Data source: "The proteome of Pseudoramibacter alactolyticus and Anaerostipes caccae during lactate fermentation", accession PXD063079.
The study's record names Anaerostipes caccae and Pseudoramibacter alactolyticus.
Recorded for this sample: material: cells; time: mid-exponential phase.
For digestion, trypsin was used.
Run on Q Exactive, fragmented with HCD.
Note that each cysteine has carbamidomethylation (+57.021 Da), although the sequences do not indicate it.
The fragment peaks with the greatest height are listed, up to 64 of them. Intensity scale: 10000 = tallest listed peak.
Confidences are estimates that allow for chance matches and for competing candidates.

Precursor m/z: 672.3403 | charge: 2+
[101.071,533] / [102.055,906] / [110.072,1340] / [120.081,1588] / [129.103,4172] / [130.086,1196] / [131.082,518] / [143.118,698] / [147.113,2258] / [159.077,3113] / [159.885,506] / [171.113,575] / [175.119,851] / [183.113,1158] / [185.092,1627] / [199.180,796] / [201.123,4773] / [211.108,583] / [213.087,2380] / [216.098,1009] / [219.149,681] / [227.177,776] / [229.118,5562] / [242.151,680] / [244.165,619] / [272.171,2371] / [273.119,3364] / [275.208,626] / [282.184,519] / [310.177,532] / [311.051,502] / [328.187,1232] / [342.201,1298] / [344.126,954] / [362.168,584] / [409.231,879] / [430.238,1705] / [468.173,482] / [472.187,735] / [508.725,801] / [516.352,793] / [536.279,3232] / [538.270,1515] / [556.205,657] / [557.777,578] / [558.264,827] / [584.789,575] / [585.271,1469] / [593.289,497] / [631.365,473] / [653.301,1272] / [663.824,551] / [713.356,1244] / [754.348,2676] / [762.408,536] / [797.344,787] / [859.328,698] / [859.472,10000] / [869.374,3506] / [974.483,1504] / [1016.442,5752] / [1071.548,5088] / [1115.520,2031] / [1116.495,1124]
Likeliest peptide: TGNPDPMDQLKK (confidence 0.90)
Chemical formula: C56H94N16O20S; Calculated monoisotopic mass: 1342.6551 Da; Error: +8.1 ppm; Intensity explained: 43%; Protein match: Fructose-6-phosphate aldolase (ANACAC_02723, B0MGK5); Protein positions: 35-46; Species: Anaerostipes caccae
Ion assignments:
ion	m/z
y1+	147.113
y2+	275.208
y4+	516.352
y6+	762.408
y7+	859.472
y7++	430.238
y8+	974.483
y9+	1071.548
y9++	536.279
b2+	159.077
b3+	273.119
y1-H2O+	129.103
y1-NH3+	130.086
y10-NH3++	584.789
b5-NH3+	468.173
a2+	131.082
precursor-NH3++	663.824
internal-DPM	344.126
internal-PMDQ	472.187
internal-PDPMD	556.205
internal-PMDQL	585.271
Q immonium	101.071
Likely co-fragmented peptide: EVVFDTDEHPR, charge 2, m/z 672.31; its peaks: y1+ 175.119, b2+ 229.118, y2+ 272.171, b3+ 328.187, y3+ 409.231, y4+ 538.270, y5+ 653.301, y6+ 754.348, y7+ 869.374, y8+ 1016.442